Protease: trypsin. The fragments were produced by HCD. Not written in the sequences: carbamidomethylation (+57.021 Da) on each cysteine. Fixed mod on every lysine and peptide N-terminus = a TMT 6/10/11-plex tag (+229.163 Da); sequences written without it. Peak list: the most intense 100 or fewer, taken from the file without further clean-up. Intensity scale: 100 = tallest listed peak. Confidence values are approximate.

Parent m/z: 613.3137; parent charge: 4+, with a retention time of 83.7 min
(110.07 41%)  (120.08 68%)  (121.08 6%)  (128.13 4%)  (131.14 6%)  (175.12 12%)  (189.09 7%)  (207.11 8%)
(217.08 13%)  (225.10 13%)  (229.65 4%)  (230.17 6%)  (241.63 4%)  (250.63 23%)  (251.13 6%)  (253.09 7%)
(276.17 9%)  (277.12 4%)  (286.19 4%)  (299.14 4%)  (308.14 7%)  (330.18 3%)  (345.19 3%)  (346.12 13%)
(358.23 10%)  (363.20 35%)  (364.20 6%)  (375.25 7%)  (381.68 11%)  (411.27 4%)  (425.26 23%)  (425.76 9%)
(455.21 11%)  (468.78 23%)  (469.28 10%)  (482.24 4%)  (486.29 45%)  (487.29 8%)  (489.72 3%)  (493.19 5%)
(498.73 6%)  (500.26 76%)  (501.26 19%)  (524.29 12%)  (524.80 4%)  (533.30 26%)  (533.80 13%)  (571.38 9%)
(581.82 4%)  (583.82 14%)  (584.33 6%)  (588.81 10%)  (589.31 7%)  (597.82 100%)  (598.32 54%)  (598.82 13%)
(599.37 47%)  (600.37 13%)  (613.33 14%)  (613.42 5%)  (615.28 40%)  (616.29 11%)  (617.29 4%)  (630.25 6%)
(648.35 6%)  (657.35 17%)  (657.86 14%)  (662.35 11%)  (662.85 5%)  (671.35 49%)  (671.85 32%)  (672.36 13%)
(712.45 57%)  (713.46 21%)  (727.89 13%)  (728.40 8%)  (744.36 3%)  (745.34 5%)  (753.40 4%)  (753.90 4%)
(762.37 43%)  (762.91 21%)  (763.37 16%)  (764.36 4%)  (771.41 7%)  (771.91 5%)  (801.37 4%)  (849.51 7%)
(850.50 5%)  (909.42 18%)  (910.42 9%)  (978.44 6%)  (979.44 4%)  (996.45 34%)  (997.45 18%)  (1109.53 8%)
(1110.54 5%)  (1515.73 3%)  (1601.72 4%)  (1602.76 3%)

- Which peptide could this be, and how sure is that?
  QQILHSEEFLSFFDHSTR
Estimated confidence: 99%

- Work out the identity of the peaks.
  175.12 y1; 276.17 y2; 363.20 y3; 500.26 y4; 250.63 y4^2+; 615.28 y5; 308.14 y5^2+; 381.68 y6^2+; 909.42 y7; 455.21 y7^2+; 996.45 y8; 498.73 y8^2+; 1109.53 y9; 1601.72 y13; 801.37 y13^2+; 358.23 b1; 486.29 b2; 599.37 b3; 712.45 b4; 849.51 b5; 425.26 b5^2+; 468.78 b6^2+; 533.30 b7^2+; 597.82 b8^2+; 671.35 b9^2+; 727.89 b10^2+; 771.41 b11^2+; 345.19 y3-H2O; 482.24 y4-H2O; 241.63 y4-H2O^2+; 299.14 y5-H2O^2+; 978.44 y8-H2O; 489.72 y8-H2O^2+; 524.29 b7-H2O^2+; 588.81 b8-H2O^2+; 662.35 b9-H2O^2+; 571.38 a3; 189.09 internal ST; 217.08 internal SE; 225.10 internal HS; 253.09 internal DH; 277.12 internal EF; 346.12 internal SEE; 493.19 internal SEEF; 110.07 imm H; 120.08 imm F; 230.17 cleaved tag; 128.13 reporter; 131.14 reporter; 121.08 imm F isotope; 251.13 y4^2+ isotope; 364.20 y3 isotope; 425.76 b5^2+ isotope; 469.28 b6^2+ isotope; 487.29 b2 isotope; 501.26 y4 isotope; 524.80 b7-H2O^2+ isotope; 533.80 b7^2+ isotope; 589.31 b8-H2O^2+ isotope; 598.32 b8^2+ isotope; 598.82 b8^2+ 2nd isotope; 600.37 b3 isotope; 616.29 y5 isotope; 617.29 y5 2nd isotope; 662.85 b9-H2O^2+ isotope; 671.85 b9^2+ isotope; 672.36 b9^2+ 2nd isotope; 713.46 b4 isotope; 728.40 b10^2+ isotope; 771.91 b11^2+ isotope; 910.42 y7 isotope; 997.45 y8 isotope; 1110.54 y9 isotope

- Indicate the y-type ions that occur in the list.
  y1, y2, y3, y4, y5, y6, y7, y8, y9 and y13.